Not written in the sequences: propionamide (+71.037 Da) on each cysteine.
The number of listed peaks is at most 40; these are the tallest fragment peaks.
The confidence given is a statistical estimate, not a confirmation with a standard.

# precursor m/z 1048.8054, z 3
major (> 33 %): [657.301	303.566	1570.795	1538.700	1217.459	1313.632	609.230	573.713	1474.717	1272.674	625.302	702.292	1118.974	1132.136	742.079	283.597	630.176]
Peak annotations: y11++ at 657.301; y14 at 1538.700; b10++ at 573.713; b11 at 1217.459; b11++ at 609.230; y11-CH4SO++ at 625.302; y14-CH4SO at 1474.717
Leading candidate: NSMHVDM(ox)ADEAYLIGPAPSQQSYLSM(ox)EK, probability 35%; or NSM(ox)HVDMADEAYLIGPAPSQQSYLSM(ox)EK, probability 25%
These differ only in where the modification sits.
Precursor neutral mass: 3143.394 Da

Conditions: Organism of origin: Bos taurus. Conditions of this sample: strain: German Holstein; material: kidney cortex and medulla; medium: total mixed ration, 15% crude protein. Proteolytic enzyme: trypsin. The instrument used was Q Exactive HF.